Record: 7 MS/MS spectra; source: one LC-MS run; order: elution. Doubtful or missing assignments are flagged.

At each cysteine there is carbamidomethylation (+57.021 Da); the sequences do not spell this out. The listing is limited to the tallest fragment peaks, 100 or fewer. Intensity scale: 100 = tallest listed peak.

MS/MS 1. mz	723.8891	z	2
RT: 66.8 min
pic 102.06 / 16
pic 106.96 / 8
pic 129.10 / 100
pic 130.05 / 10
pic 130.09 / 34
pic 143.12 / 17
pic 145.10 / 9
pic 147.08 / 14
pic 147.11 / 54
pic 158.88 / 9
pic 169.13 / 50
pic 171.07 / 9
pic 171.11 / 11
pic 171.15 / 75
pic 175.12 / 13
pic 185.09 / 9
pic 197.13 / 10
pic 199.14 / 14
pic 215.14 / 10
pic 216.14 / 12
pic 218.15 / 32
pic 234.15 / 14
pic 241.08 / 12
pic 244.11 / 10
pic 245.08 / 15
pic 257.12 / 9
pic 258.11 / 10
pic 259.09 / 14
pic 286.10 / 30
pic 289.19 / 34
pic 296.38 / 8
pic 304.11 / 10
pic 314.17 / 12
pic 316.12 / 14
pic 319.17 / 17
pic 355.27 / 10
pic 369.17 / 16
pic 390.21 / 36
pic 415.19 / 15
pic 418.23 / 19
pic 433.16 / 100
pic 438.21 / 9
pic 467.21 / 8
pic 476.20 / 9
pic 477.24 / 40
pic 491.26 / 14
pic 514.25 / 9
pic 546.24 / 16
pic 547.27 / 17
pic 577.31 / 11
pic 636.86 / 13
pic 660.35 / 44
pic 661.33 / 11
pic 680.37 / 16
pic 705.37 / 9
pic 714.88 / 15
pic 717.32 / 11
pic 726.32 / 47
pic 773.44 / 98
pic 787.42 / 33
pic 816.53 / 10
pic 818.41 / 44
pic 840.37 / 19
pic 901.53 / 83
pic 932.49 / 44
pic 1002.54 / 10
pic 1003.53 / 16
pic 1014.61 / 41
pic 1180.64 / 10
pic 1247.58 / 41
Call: SSEEIKILEEAAK
Reliability: high, 99%
Elemental formula: C62H107N15O24
Mass error: +1.6 ppm
Matched intensity: 51%
Bond coverage: 12 of 12
From protein: Uncharacterized peptidase YqhT (yqhT, P54518)
Observed mass: 1445.764 Da
Annotation: b4 (433.16), y1-H2O (129.10), y7 (773.44), y8 (901.53), y1 (147.11), y6 (660.35), y9 (1014.61), y1-NH3 (130.09), y3 (289.19), b7 (787.42), y2 (218.15), b3-H2O (286.10), y4 (418.23), y5 (547.27), imm(E) (102.06), b5 (546.24), y12++ (680.37), precursor-H2O++ (714.88), internal-EE (259.09), a2 (147.08), y11++ (636.86), internal-EE-H2O (241.08), b3 (304.11), internal-IKI (355.27)

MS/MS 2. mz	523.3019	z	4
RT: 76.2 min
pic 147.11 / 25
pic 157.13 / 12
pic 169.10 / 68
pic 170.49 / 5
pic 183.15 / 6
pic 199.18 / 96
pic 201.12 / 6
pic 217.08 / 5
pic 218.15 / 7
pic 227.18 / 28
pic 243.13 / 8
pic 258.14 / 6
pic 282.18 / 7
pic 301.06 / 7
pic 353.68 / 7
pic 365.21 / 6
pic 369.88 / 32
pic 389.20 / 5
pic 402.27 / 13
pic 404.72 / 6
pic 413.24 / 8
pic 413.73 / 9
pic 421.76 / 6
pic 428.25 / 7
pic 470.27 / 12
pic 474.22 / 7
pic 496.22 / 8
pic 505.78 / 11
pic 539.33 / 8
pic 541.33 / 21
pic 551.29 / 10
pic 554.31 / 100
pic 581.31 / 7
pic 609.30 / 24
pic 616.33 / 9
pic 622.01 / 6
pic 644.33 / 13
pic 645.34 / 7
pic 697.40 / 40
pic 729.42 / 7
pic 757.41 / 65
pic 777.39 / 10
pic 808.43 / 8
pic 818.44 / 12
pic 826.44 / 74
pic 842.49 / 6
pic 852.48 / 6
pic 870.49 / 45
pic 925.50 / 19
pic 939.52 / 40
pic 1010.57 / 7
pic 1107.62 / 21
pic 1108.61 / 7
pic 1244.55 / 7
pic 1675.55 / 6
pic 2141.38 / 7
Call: LLSEKEGILPAIESAHALAK
Reliability: high, 99%
Elemental formula: C94H160N24O29
Mass error: +0.1 ppm
Matched intensity: 78%
Bond coverage: 12 of 19
From protein: Tryptophan synthase beta chain (trpB, P07600)
Observed mass: 2089.178 Da
Annotation: y11++ (554.31), a2 (199.18), y8 (826.44), internal-PA (169.10), b7 (757.41), b8 (870.49), y9 (939.52), y7 (697.40), y11+++ (369.88), b2 (227.18), y1 (147.11), y11 (1107.62), y4 (402.27), y9++ (470.27), y10++ (505.78), y8++ (413.73), internal-EGIL (413.24), y5 (539.33), internal-IE (243.13), y8-H2O (808.43), internal-SEKE (474.22), y10 (1010.57), internal-KEGI (428.25), a7 (729.42), internal-LPA (282.18), y2 (218.15), y8-H2O++ (404.72), internal-EK (258.14), y2-NH3 (201.12), y18+++ (622.01), b8-H2O (852.48), internal-SE (217.08)

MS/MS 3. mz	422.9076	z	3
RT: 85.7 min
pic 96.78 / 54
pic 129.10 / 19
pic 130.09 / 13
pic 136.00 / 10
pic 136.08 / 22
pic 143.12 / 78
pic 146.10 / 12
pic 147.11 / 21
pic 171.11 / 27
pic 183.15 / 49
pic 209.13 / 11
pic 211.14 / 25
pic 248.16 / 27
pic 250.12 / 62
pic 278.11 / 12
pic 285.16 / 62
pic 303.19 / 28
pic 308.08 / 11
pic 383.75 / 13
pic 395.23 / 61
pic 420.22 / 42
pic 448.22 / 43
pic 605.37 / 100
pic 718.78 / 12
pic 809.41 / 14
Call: AVNYLTPIFTK
Reliability: high, 99%
Elemental formula: C61H95N13O16
Mass error: -0.8 ppm
Matched intensity: 83%
Bond coverage: 7 of 10
From protein: Uncharacterized protein YoeB (yoeB, O34841)
Observed mass: 1265.701 Da
Annotation: y5 (605.37), a2 (143.12), b3 (285.16), internal-NY-CO (250.12), y3 (395.23), internal-PI-CO (183.15), b4 (448.22), a4 (420.22), y5++ (303.19), y2 (248.16), b2 (171.11), internal-PI (211.14), imm(Y) (136.08), y1 (147.11), y1-H2O (129.10), y1-NH3 (130.09), internal-NY (278.11)

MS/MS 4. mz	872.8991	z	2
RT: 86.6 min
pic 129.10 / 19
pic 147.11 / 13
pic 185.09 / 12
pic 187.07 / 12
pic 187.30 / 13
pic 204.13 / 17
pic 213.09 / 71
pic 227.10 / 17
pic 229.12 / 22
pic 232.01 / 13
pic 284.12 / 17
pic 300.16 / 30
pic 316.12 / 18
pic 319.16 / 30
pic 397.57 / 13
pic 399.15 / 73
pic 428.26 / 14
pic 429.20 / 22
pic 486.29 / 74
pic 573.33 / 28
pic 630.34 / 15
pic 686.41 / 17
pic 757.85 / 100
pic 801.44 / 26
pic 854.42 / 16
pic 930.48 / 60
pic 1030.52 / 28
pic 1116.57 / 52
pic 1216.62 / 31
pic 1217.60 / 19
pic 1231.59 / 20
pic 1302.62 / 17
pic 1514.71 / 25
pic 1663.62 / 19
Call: ETPDADWEDISPELK
Reliability: high, 99%
Elemental formula: C76H113N17O30
Mass error: -0.2 ppm
Matched intensity: 71%
Bond coverage: 10 of 14
From protein: tRNA nuclease WapA (wapA, Q07833)
Observed mass: 1743.784 Da
Annotation: y13++ (757.85), y4 (486.29), internal-PDAD (399.15), b2-H2O (213.09), y8 (930.48), y9 (1116.57), a3 (300.16), y5 (573.33), y7 (801.44), y13 (1514.71), internal-DI (229.12), y10 (1231.59), y1-H2O (129.10), internal-PE (227.10), y11 (1302.62), y6 (686.41), y1 (147.11), internal-DA (187.07), internal-SP (185.09)

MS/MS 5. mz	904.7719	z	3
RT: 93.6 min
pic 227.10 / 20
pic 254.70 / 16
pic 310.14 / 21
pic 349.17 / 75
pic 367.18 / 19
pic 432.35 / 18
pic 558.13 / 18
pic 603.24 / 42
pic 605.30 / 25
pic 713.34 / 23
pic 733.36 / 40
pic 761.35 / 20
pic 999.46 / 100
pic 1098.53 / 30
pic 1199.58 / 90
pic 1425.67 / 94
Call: QAGYEAIIVNNNPETVSTDFSISDK
Reliability: fairly high, 90%
Elemental formula: C117H182N30O44
Mass error: +0.5 ppm
Matched intensity: 82%
Bond coverage: 6 of 24
From protein: Carbamoyl phosphate synthase pyrimidine-specific large chain (pyrAB, P25994)
Observed mass: 2711.294 Da
Annotation: y9 (999.46), y13 (1425.67), y11 (1199.58), y3 (349.17), b6-NH3 (603.24), b7 (733.36), y10 (1098.53), y13++ (713.34), y14-H2O++ (761.35), internal-PE (227.10)

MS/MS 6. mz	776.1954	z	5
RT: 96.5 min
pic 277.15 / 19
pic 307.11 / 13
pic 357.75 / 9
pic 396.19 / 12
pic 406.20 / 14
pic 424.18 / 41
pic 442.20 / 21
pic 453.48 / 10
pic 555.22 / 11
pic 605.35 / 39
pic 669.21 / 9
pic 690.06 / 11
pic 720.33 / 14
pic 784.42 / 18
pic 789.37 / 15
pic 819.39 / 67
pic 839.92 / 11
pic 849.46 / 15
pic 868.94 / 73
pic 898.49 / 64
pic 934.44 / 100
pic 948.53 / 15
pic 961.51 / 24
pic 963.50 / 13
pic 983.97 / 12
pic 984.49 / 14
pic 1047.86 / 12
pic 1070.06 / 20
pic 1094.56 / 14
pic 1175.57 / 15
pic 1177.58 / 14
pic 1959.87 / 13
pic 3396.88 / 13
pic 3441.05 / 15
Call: LYEAFLAAYKENNPNDEVVELDLHKENLPYLGR
Reliability: low, 60%
Observed mass: 3875.941 Da
Annotation: y15++ (898.49), y5 (605.35), y8 (961.51), y18++ (1070.06), b2 (277.15), y13++ (784.42), b3 (406.20)

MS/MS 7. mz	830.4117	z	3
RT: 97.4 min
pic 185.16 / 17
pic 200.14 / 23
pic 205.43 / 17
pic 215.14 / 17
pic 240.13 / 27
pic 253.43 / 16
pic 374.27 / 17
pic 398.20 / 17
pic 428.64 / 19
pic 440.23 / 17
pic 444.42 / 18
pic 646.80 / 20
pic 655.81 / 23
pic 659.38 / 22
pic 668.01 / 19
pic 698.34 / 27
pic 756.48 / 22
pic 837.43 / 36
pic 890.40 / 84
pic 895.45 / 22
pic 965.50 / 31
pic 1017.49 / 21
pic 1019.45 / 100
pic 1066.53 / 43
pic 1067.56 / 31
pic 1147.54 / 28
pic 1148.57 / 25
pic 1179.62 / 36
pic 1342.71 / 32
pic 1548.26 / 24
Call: NRFDEIDEKYLTQFAETLEK
Reliability: fairly high, 90%
Elemental formula: C111H169N27O38
Mass error: +0.4 ppm
Matched intensity: 53%
Bond coverage: 7 of 19
From protein: Protein YtsP (ytsP, O34553)
Observed mass: 2488.213 Da
Annotation: b8 (1019.45), b7 (890.40), y9 (1066.53), y10 (1179.62), y7 (837.43), y11 (1342.71), y8 (965.50), b9 (1147.54), b10++ (655.81), b10-H2O++ (646.80), internal-LT (215.14)

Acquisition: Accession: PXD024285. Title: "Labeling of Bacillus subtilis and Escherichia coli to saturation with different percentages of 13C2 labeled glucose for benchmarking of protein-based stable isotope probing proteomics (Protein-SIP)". The study covers Escherichia coli and Bacillus subtilis subsp. subtilis 6051-HGW. Benchmark for protein-based stable isotope probing: Escherichia coli and Bacillus subtilis pure cultures were grown to saturation labeling with glucose in which 0 to 10% was replaced by single-carbon labeled 13C2 glucose (eight levels, triplicate cultures). Proteomes were measured to test algorithms estimating 13C content of peptides. The proteins had been digested by trypsin. Spectra were recorded on Q Exactive Plus using HCD fragmentation.